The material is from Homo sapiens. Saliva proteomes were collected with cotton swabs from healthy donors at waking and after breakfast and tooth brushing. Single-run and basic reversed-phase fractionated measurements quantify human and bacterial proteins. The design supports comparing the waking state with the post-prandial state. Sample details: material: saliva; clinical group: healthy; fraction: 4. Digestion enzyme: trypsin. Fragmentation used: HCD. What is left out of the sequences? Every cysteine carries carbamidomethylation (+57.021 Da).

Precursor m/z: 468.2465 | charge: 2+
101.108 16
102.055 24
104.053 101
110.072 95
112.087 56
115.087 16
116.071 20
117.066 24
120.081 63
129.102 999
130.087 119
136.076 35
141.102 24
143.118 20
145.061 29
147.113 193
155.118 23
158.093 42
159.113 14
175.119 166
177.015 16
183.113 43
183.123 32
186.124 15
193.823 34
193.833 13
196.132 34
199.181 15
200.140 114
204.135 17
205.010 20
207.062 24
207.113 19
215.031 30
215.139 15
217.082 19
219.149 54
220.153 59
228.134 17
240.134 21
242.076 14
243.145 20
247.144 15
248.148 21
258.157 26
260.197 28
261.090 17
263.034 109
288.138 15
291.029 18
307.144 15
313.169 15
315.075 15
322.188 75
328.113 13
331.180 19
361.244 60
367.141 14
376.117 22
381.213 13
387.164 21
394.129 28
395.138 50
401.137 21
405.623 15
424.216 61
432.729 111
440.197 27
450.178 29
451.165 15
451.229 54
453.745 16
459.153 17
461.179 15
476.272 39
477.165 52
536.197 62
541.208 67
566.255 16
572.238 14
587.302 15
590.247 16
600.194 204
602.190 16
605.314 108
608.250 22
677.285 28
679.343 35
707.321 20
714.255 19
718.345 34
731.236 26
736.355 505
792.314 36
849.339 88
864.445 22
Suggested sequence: AKMEDTLK
Estimated confidence: 0.99
Formula: C39H70N10O14S | Mass error: -1.0 ppm | Bond coverage: 7 of 7 | Organism: Homo sapiens | Observed mass: 934.478 Da
Fragment annotation: {"imm K": 101.11, "imm E": 102.06, "imm M": 104.05, "y1-H2O": 129.10, "y1-NH3": 130.09, "y1": 147.11, "b2-NH3": 183.11, "b2": 200.14, "y2": 260.20, "b3-H2O": 313.17, "b3": 331.18, "y3": 361.24, "int MED": 376.12, "y7-NH3(2+)": 424.22, "y7(2+)": 432.73, "y4": 476.27, "int MEDT": 477.17, "y5-H2O": 587.30, "y5": 605.31, "y6-H2O": 718.35, "y6": 736.36, "y7": 864.45}